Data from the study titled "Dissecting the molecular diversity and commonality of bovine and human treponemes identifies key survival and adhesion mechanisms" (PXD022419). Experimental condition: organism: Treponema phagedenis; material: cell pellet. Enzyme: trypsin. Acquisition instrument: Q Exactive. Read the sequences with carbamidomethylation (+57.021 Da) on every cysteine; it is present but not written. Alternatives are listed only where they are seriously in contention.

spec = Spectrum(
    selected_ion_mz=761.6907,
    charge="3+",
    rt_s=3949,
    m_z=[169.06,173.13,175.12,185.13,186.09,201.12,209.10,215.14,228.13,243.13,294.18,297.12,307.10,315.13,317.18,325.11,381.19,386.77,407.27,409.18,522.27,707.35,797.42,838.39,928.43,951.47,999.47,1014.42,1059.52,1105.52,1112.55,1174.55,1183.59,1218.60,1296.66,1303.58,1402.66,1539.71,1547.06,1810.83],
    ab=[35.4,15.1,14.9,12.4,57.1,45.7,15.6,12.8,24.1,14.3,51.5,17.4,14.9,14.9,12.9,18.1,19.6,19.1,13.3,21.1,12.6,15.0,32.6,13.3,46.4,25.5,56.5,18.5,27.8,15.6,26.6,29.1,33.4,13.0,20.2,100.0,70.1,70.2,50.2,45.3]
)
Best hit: ANSSIAEAHVEDFDFNEIFK 99%
PTMs: none; Molecular formula: C102H147N25O35; Calculated monoisotopic mass: 2282.0491 Da; Mass error: +0.5 ppm; Explained intensity: 57%; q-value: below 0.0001; Protein: Kinase, PfkB family (FUT82_03075, A0A0B7GU92); Location: 108-127; Measured neutral mass: 2282.050 Da; Stretches of unproven order: A1-N2, S3-I5, A6-A8, F13-D14, F15-E17, F19-K20
Fragment annotation: 294.18 [y2]; 407.27 [y3]; 797.42 [y6]; 1059.52 [y8]; 1174.55 [y9]; 1303.58 [y10]; 1402.66 [y11]; 1539.71 [y12]; 1810.83 [y15]; 186.09 [b2]; 169.06 [b2-NH3]; 173.13 [int(SI-CO)]; 185.13 [int(IA)]; 201.12 [int(SI)]; 209.10 [int(AH)]; 215.14 [int(EI-CO)]; 243.13 [int(EI)]; 409.18 [int(AEAH)]